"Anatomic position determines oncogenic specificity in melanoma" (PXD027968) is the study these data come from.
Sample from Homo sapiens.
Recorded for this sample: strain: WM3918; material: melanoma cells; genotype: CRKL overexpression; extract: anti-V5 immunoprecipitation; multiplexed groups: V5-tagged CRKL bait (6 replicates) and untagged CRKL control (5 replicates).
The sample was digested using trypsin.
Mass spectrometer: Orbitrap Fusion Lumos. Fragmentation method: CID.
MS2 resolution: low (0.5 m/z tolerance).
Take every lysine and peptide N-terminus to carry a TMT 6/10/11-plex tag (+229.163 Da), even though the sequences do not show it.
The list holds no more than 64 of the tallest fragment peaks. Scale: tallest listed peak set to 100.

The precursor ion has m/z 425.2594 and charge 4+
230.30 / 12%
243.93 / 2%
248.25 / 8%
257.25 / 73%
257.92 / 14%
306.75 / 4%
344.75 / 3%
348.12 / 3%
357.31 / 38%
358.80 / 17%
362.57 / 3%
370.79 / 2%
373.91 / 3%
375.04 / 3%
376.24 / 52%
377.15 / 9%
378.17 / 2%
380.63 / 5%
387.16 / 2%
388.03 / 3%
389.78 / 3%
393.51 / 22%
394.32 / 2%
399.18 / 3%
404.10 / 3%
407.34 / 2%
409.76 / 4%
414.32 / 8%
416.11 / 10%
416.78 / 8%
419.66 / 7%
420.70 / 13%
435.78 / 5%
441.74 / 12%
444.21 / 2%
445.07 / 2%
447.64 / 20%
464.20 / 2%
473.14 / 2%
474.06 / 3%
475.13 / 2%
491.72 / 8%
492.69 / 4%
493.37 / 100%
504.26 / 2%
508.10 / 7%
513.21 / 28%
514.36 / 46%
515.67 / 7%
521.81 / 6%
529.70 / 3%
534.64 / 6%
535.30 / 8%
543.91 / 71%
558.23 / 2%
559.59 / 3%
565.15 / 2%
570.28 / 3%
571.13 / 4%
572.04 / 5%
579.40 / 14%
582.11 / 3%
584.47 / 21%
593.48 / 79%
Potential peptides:
#1 KEPGDTVHK: 99%
Modifications: only the fixed ones; Cleavages seen: 5 of 8; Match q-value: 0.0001; Protein's organism: Homo sapiens; Precursor neutral mass: 1697.008 Da; Residues the ladder does not order: K1-E2, P3-D5
Peak annotations: 257.25 = y2++ | 357.31 = y4++ | 358.80 = b2++ | 376.24 = y1 | 377.15 = y1 13C | 441.74 = b8+++ | 491.72 = y7++ | 493.37 = b5++ | 513.21 = y2 | 543.91 = b6++ | 584.47 = b7-H2O++ | 593.48 = b7++